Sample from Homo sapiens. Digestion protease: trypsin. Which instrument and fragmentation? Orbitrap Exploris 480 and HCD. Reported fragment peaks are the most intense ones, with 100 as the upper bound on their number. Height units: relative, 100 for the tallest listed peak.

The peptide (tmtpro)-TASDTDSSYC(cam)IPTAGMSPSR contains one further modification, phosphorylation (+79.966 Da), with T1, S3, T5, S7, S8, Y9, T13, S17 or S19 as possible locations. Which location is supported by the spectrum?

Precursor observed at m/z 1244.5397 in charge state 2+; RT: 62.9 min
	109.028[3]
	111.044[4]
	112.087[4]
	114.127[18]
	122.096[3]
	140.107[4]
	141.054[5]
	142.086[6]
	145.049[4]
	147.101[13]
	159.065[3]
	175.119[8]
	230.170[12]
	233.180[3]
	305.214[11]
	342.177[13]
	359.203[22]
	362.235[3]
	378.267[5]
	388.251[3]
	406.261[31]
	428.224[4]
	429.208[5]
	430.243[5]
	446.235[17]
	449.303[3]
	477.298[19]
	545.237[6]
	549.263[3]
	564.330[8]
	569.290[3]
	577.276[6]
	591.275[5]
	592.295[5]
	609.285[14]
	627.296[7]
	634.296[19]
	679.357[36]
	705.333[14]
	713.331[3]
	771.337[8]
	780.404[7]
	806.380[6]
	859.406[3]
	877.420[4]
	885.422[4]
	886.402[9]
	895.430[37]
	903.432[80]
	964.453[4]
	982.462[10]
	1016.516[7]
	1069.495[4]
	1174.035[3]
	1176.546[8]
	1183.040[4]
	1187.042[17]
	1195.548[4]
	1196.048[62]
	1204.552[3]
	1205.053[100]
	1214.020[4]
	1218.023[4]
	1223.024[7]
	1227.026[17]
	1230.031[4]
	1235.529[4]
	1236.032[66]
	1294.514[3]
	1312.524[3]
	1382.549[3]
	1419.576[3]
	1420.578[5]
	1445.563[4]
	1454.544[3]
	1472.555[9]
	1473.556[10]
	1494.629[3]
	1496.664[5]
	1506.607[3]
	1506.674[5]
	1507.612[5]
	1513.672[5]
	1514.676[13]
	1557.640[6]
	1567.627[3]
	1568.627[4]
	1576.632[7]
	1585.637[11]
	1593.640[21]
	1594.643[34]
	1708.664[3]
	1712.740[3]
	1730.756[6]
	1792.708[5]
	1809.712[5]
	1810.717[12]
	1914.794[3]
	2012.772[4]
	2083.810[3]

It is on Y9, making the peptide (tmtpro)-TASDTDSSY(ph)C(cam)IPTAGMSPSR. Ion(s) b8 at 1069.495 and y12 at 1419.576: match for Y9, no match for S8. Placement on Y9 fits b7 at 982.462, b8 at 1069.495 and y13 at 1506.607; placement on S7 does not. b6 at 895.430, b7 at 982.462 and y14 at 1593.640 can be matched with the modification on Y9, but not with it on T5.

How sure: 99%
Peak identities: y1 at 175.119, y3 at 359.203, y4 at 446.235, y5 at 577.276, y6 at 634.296, y7 at 705.333, y8 at 806.380, y9 at 903.432, y10 at 1016.516, y11 at 1176.546, y12 at 1419.576, y13 at 1506.607, y14 at 1593.640, y15 at 1708.664, y16 at 1809.712, b1 at 406.261, b2 at 477.298, b3 at 564.330, b4 at 679.357, b5 at 780.404, b6 at 895.430, b7 at 982.462, b8 at 1069.495, b9 at 1312.524, b10 at 1472.555, b11 at 1585.637, y3-NH3 at 342.177, y4-H2O at 428.224, y4-NH3 at 429.208, y9-H2O at 885.422, y9-NH3 at 886.402, b6-H2O at 877.420, b7-H2O at 964.453, b9-H2O at 1294.514, b10-H2O at 1454.544, b11-H2O at 1567.627, a1 at 378.267, a2 at 449.303, a11 at 1557.640, parent-H3PO4++ at 1195.548, parent-H2O++ at 1235.529, parent-NH3++ at 1236.032, internal PTAGMS at 545.237, imm R-NH3 at 112.087, tag ion at 305.214, y12 iso1 at 1420.578, b10 iso1 at 1473.556, y13 iso1 at 1507.612, b11-H2O iso1 at 1568.627, y14 iso1 at 1594.643